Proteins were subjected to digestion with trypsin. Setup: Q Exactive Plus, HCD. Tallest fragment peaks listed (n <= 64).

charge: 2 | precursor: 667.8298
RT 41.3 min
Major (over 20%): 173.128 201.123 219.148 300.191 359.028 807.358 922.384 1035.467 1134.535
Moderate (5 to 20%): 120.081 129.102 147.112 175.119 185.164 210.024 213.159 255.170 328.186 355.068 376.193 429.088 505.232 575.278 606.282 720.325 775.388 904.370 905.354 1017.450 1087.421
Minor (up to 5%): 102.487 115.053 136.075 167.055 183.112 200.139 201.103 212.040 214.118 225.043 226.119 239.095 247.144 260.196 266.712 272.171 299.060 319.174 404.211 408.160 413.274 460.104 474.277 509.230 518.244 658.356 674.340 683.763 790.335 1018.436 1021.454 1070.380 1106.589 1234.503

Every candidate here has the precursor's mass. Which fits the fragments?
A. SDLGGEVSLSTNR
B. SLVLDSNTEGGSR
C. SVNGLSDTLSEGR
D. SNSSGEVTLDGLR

B. Counting the matched b and y ions gives 1 for A, 13 for B, 1 for C and 1 for D.

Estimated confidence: confident
Peak labels: {"b2": 201.123, "y10": 1035.467, "y9": 922.384, "a2": 173.128, "b3": 300.191, "y8": 807.358, "y11": 1134.535, "LV-CO internal": 185.164, "y4": 376.193, "LV internal": 213.159, "y7": 720.325, "y6": 606.282, "y9-H2O": 904.370, "VLD internal": 328.186, "y5": 505.232, "y9-NH3": 905.354, "y1": 175.119, "y10-H2O": 1017.450, "y10-NH3": 1018.436, "b4": 413.274, "y8-NH3": 790.335, "y10-H2O 2+": 509.230, "b2-H2O": 183.112, "y3": 319.174}